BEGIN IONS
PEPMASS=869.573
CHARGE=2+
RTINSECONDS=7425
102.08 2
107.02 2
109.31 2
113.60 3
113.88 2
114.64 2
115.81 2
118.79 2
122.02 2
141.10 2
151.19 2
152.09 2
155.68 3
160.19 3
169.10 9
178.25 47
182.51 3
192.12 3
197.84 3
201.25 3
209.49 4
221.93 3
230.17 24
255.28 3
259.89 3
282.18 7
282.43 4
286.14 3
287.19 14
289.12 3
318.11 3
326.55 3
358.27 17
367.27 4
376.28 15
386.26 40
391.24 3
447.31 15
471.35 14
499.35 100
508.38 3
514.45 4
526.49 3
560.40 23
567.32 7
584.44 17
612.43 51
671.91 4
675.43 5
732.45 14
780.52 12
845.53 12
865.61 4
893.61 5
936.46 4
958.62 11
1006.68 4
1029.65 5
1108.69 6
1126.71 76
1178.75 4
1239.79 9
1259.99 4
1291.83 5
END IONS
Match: [TMT6plex]-GVLIPALIGDLAK[TMT6plex] [99%]
Chemical formula: C76[13C]8H146N16[15N]2O20
Calculated mass: 1737.1170 Da
Backbone bonds with an ion: 12 of 12
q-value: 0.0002
Source protein: 5-formyltetrahydrofolate cyclo-ligase (Dhaf_1395, B8G2D3)
Ions assigned: 141.10 internal PA-CO | 169.10 internal PA | 230.17 cleaved tag | 282.18 internal IPA | 286.14 internal IGD | 287.19 b1+ | 358.27 a2+ | 376.28 y1+ | 386.26 b2+ | 447.31 y2+ | 471.35 a3+ | 499.35 b3+ | 560.40 y3+ | 567.32 internal PALIGD | 584.44 a4+ | 612.43 b4+ | 675.43 y4+ | 732.45 y5+ | 780.52 b6+ | 845.53 y6+ | 865.61 a7+ | 893.61 b7+ | 958.62 y7+ | 1029.65 y8+ | 1108.69 y9-H2O+ | 1126.71 y9+ | 1178.75 b10+ | 1239.79 y10+ | 1291.83 b11+

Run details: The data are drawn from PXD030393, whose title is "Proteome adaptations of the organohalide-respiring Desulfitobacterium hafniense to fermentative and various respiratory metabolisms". Sample from Desulfitobacterium hafniense DCB-2. The sample: strain: DCB-2; material: cells; extract: OFF-Gel peptide fraction; fraction: 07. Peptides were produced with trypsin as the protease. Peptides were fragmented with HCD and the spectra were recorded on Orbitrap Fusion Lumos.